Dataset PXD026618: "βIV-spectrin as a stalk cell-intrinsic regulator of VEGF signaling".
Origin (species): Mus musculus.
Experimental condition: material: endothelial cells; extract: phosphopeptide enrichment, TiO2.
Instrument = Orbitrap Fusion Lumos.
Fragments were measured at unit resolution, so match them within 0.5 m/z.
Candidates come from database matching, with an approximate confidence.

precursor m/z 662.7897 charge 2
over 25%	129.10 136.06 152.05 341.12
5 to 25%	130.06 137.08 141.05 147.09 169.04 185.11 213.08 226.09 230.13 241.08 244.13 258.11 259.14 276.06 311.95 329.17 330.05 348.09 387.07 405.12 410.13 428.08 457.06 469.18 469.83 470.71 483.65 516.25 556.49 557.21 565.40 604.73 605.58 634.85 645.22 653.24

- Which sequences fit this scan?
  QEFQHFS[Phospho]PPK, 99%

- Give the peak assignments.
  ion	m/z
y1	147.09
y2	244.13
y3	341.12
b2	258.11
b3	405.12
y1-18	129.10
y2-18	226.09
y4-98	410.13
y5-98	557.21
b2-17	241.08
b3-18	387.07
b4-17	516.25
b5-17	653.24
a2	230.13

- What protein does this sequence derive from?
  Protein Shroom4 (Shroom4, Q1W617), residues 1237 to 1246.

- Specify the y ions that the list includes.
  y1, y2 and y3.

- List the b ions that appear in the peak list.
  b2 and b3.